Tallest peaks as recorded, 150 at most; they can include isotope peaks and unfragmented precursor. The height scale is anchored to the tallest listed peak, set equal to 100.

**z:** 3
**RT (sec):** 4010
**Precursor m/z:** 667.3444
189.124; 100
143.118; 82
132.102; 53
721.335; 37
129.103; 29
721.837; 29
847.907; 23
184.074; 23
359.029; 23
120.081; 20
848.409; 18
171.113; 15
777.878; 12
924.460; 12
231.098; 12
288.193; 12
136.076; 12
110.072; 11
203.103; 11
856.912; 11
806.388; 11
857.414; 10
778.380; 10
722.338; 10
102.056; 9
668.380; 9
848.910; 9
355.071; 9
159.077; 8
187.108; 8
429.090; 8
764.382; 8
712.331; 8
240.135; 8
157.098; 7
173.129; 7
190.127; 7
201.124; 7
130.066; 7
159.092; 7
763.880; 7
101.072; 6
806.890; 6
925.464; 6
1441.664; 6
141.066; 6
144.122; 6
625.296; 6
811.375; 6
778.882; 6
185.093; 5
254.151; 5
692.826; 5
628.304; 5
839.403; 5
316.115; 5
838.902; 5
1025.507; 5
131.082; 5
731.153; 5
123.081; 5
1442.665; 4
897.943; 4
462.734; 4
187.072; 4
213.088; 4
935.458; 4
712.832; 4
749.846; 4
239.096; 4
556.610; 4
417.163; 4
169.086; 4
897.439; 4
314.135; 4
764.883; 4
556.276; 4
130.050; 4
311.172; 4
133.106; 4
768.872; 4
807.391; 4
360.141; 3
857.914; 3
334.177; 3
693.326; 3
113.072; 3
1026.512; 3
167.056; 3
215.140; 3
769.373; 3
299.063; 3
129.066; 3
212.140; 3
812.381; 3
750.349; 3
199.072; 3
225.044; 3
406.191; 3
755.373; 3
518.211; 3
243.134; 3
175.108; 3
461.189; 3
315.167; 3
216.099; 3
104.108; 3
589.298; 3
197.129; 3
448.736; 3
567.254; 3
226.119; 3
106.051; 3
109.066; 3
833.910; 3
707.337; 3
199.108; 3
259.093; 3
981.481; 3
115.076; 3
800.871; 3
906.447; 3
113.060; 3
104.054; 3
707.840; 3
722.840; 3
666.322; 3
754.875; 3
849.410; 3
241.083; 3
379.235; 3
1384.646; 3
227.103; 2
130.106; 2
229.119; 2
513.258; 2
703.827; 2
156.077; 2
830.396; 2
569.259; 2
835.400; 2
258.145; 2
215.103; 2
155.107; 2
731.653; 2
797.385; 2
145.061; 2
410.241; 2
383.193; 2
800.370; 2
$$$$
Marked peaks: y1 +I (132.102), y2 +G (189.124), y3 +V (288.193), b2 +TE (231.098), b5 +KHE (625.296), b6 +W (811.375), b6++ (406.191), b7 +I (924.460), b7++ (462.734), b8 +T (1025.507), b8++ (513.258), b10++ +TE (628.304), b11 +E (1384.646), b11++ (692.826), b12 +G (1441.664), b12++ (721.335), b13++ +I (777.878), b14++ +G (806.388), b15++ +T (856.912), b16++ +V (906.447), y2-H2O (171.113), b2-H2O (213.088), b12-H2O++ (712.331), b13-H2O++ (768.872), b14-H2O++ (797.385), b15-H2O++ (847.907), b16-H2O++ (897.439), a2 (203.103), internal-VG-CO (129.103), internal-GT-CO (131.082), internal-GT-H2O (141.066), internal-VG (157.098), internal-GT (159.077), internal-TV-CO (173.129), internal-EG (187.072), internal-IT-H2O (197.129), internal-TV (201.124), internal-IT (215.140), internal-EK-H2O (240.135), internal-EE-H2O (241.083), internal-EK (258.145), internal-EE (259.093), internal-GTVG (315.167), internal-EEG (316.115), internal-TEE (360.141), internal-TEEG (417.163), internal-TTEE (461.189), E immonium (102.056), H immonium (110.072), W immonium (159.092), internal-VG-CO isotope (130.106), y1 isotope (133.106), y2 isotope (190.127), b11++ isotope (693.326), b12-H2O++ isotope (712.832), b12++ isotope (721.837), b12++ 2nd isotope (722.338), b12++ 3rd isotope (722.840), b13-H2O++ isotope (769.373), b13++ isotope (778.380), b13++ 2nd isotope (778.882), b14++ isotope (806.890), b14++ 2nd isotope (807.391), b6 isotope (812.381), b15-H2O++ isotope (848.409), b15-H2O++ 2nd isotope (848.910), b15-H2O++ 3rd isotope (849.410), b15++ isotope (857.414), b15++ 2nd isotope (857.914), b16-H2O++ isotope (897.943), b7 isotope (925.464), b8 isotope (1026.512), b12 isotope (1442.665)
Putative peptide: TEKHEWITTEEGIGTVGI
Conf.: 99%
Formula: C88H138N22O31
Calculated mass: 1998.9898 Da
Explained intensity: 61%
Cleavages seen: 13 of 17
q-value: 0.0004
Protein match: Glycine cleavage system H protein, mitochondrial (Gcsh, Q91WK5)
Residues: 51-68
Organism: Mus musculus
Residues the ladder does not order: T1-E2, K3-E5, T9-E10

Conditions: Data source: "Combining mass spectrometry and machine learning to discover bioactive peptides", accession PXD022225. The specimen is from Mus musculus. The sample: material: brain; strain: C57BL/KS; genotype: Lepr db/+; health: lean control; time: age 15 weeks. Proteolytic digestion was not part of the sample preparation. Tandem mass spectra were obtained by HCD.